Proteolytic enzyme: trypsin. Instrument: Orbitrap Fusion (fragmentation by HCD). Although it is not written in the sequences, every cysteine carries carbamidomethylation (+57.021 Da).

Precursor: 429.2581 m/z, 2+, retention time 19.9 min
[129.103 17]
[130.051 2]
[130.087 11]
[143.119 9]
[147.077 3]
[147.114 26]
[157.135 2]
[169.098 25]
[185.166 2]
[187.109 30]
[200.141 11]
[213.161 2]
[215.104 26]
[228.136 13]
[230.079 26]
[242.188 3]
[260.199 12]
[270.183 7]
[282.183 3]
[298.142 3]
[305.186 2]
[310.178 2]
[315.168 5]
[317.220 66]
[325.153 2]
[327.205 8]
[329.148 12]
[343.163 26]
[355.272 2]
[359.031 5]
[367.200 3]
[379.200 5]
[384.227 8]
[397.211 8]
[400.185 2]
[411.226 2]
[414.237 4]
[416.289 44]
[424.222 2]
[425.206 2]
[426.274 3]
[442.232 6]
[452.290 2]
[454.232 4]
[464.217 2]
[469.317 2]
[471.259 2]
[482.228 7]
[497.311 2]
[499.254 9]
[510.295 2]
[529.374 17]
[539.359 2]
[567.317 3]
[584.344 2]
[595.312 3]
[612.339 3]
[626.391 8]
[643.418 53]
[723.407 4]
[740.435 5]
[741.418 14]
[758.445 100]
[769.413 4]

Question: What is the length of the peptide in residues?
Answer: It contains 8 residues.

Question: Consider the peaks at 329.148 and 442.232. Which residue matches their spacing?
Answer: The spacing comes out at 113.084. That corresponds to leucine or isoleucine (L/I), residue mass 113.084.

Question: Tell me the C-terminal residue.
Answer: K, lysine.

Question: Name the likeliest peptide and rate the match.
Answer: VDNLVGLK
How sure: almost certain

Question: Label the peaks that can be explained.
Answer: y(1) = 147.114, y(2) = 260.199, y(3) = 317.220, y(4) = 416.289, y(5) = 529.374, y(6) = 643.418, y(7) = 758.445, b(2) = 215.104, b(3) = 329.148, b(4) = 442.232, y(1)-18 = 129.103, y(1)-17 = 130.087, y(2)-18 = 242.188, y(6)-17 = 626.391, y(7)-18 = 740.435, y(7)-17 = 741.418, b(4)-18 = 424.222, b(4)-17 = 425.206, a(2) = 187.109, a(4) = 414.237, internal LV-28 = 185.166, internal NL-28 = 200.141, internal LV = 213.161, internal NL = 228.136, internal DN = 230.079, internal LVG = 270.183, internal NLV = 327.205, internal DNL = 343.163, internal NLVG = 384.227

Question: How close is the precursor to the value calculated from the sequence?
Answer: Theory gives m/z 429.2582; the error is then -0.2 ppm.